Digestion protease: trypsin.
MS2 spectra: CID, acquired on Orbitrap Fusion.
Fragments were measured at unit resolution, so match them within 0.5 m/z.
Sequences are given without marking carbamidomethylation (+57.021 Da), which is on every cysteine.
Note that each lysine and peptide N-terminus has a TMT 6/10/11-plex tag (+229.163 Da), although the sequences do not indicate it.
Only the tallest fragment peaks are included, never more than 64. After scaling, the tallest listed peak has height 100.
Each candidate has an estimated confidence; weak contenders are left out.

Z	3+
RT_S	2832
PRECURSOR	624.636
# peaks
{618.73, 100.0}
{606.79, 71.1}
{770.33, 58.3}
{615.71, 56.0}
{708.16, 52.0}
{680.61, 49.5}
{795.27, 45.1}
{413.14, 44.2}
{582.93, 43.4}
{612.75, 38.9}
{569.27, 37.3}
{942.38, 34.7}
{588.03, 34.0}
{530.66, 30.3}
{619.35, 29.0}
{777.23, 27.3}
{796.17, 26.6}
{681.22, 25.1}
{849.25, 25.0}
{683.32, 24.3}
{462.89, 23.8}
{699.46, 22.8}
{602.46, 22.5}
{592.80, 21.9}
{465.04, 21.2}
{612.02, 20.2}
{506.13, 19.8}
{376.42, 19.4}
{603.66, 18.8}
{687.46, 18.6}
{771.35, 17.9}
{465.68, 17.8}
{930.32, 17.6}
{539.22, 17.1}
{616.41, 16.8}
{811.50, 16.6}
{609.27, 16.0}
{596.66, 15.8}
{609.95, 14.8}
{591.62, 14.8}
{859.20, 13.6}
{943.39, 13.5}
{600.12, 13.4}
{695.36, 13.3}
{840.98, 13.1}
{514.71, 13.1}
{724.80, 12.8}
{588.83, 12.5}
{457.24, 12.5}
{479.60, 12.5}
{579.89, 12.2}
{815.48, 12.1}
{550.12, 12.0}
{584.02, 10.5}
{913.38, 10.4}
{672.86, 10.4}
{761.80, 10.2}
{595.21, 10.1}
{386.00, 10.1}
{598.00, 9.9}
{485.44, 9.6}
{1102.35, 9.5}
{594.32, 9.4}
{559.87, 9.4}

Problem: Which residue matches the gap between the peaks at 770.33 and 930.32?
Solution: Observed 159.99, residue mass 160.03, matched to cysteine (C) with carbamidomethylation.

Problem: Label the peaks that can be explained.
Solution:
413.14,y3+ +THR
569.27,y5+ +GV
683.32,y6+ +N
770.33,y7+ +S
930.32,y8+ +C
465.68,y8++
539.22,y9++ +F
582.93,y10++ +S
708.16,b4+
795.27,b5+ +S
942.38,b6+ +F
1102.35,b7+ +C
595.21,b8++ +S
680.61,b10++ +NG
849.25,b13++ +VTH
618.73,prec-H2O+++
771.35,y7+ isotope
796.17,b5+ isotope
943.39,b6+ isotope

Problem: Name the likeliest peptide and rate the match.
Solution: VTYDSFCSNGVTHR (0.99)

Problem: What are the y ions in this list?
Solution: y3, y5, y6, y7, y8, y9 and y10.

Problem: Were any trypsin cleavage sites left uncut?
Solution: No, none.

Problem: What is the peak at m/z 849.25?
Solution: The identity of the m/z 849.25 peak is b13++: the first 13 residues (VTYDSFCSNGVTH), charge 2+.